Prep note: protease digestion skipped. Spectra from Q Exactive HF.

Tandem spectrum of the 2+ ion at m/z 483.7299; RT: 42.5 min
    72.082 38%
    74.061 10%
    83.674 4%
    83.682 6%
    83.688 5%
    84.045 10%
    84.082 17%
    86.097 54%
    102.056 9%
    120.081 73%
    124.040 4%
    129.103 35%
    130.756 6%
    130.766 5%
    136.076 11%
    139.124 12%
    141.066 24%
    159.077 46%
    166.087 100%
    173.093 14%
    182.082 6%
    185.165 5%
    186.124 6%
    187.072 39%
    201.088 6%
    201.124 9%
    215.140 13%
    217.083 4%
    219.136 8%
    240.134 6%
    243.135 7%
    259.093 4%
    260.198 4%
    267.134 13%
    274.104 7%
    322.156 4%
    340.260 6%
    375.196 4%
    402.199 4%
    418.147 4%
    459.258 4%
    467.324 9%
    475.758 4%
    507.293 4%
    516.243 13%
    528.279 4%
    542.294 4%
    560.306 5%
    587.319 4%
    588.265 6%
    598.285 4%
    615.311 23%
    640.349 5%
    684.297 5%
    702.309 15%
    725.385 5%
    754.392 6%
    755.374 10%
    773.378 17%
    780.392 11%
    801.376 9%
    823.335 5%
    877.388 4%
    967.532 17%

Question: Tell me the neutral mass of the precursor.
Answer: Take the m/z, subtract 1.00728, multiply what remains by 2, and you get 965.445 Da.

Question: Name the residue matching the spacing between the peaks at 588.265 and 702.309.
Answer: Observed difference: 114.044. Matching residue: asparagine (N). Residue mass: 114.043.

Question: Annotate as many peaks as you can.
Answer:
72.082  V immonium
84.045  E-H2O immonium
84.082  K-NH3 immonium
102.056  E immonium
120.081  F immonium
159.077  a2
166.087  y1
187.072  b2
217.083  internal ES
274.104  b3
402.199  internal SGEK
507.293  y4
588.265  b6
684.297  b7-H2O
702.309  b7
773.378  a8
780.392  y7
801.376  b8

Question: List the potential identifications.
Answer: {"GESGEKNVF": "99%"}

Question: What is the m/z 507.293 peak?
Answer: m/z 507.293 represents y4, namely the last 4 residues (KNVF), charge 1+.

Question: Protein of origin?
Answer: Lanosterol 14-alpha demethylase (CYP51A1, Q16850), residues 193 to 201.

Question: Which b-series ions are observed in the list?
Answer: b2, b3, b6, b7 and b8.